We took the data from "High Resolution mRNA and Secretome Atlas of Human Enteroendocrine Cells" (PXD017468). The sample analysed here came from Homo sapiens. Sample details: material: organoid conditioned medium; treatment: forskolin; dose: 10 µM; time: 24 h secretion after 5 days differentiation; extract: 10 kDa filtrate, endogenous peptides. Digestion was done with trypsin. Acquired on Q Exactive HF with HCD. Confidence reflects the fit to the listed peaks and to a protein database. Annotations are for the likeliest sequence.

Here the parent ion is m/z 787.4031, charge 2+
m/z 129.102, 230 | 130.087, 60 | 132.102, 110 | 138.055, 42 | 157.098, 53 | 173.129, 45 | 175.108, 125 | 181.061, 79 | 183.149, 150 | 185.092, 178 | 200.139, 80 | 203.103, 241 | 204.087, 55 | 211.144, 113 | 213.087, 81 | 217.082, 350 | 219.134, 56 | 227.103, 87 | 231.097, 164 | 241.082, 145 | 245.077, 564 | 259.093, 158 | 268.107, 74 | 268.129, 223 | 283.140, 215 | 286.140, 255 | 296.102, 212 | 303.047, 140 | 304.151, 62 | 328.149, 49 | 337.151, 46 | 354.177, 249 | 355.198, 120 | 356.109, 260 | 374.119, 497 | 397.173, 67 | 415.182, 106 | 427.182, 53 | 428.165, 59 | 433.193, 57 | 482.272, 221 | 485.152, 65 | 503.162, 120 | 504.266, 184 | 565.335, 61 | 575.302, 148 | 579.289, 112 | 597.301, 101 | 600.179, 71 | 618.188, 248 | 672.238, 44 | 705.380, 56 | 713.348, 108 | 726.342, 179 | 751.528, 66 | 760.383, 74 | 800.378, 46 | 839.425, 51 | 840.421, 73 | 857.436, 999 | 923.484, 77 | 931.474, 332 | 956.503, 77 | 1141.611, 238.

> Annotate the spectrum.
- 132.102: y1
- 175.108: a2
- 185.092: b2-H2O
- 203.103: b2
- 219.134: y2
- 286.140: b3-H2O
- 304.151: b3
- 415.182: b4-H2O
- 433.193: b4
- 705.380: y6
- 713.348: b13-NH3²⁺
- 931.474: y8
- 1141.611: y10

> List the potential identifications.
1) TTTEPLPEKTQESL 99%

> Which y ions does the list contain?
y1, y2, y6, y8 and y10.

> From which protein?
Tumor protein D52 (TPD52, P55327), residues 211 to 224.

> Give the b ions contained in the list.
b2, b3 and b4.

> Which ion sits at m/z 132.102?
What appears at m/z 132.102 is y1, namely the last residue (L), charge 1+.